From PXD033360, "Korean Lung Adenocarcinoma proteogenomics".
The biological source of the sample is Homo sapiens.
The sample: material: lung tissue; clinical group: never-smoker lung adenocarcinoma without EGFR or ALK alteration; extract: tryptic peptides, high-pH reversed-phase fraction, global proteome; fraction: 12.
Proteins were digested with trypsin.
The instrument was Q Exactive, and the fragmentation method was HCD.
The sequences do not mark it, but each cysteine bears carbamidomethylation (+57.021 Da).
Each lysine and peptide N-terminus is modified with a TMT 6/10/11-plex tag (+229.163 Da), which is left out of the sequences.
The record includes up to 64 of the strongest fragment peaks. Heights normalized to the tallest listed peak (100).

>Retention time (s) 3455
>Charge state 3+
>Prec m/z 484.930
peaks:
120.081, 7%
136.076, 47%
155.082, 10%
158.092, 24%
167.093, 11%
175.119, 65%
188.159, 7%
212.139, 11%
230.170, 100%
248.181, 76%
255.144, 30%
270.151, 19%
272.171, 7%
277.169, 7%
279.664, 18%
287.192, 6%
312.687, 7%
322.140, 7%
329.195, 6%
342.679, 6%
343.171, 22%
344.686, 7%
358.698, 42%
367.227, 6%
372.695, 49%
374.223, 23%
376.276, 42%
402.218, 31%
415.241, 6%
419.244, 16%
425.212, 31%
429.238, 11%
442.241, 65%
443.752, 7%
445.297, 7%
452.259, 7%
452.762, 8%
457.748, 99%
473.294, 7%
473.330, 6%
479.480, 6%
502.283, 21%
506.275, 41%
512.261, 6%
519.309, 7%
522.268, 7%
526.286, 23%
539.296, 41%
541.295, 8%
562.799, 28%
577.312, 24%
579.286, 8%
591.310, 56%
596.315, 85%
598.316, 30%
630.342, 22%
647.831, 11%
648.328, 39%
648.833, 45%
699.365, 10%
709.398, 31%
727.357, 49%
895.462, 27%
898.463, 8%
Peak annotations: 175.12 [y(1)], 272.17 [y(2)], 329.20 [y(3)], 442.24 [y(4)], 539.30 [y(5)], 270.15 [y(5)²⁺], 596.32 [y(6)], 709.40 [y(7)], 895.46 [y(9)], 526.29 [y(10)²⁺], 287.19 [b(1)], 402.22 [b(2)], 279.66 [b(3)²⁺], 372.70 [b(5)²⁺], 429.24 [b(6)²⁺], 457.75 [b(7)²⁺], 506.28 [b(8)²⁺], 562.80 [b(9)²⁺], 591.31 [b(10)²⁺], 158.09 [y(1)-NH3], 255.14 [y(2)-NH3], 425.21 [y(4)-NH3], 522.27 [y(5)-NH3], 579.29 [y(6)-NH3], 541.30 [b(3)-NH3], 598.32 [b(4)-NH3], 727.36 [b(5)-NH3], 374.22 [a(2)], 155.08 [internal GP], 343.17 [internal RGE], 230.17 [cleaved tag]
Match: GDRGEIGPP(ox)GPR
Match confidence: strong
Elemental formula: C58[13C]4H102N19[15N]O20 | Matched intensity: 66% | Source protein: Collagen alpha-1(V) chain (COL5A1, P20908) | Position in protein: 826-837 | Protein's organism: Homo sapiens | Precursor neutral mass: 1451.768 Da | Order not fixed by the main ion series: G4-E5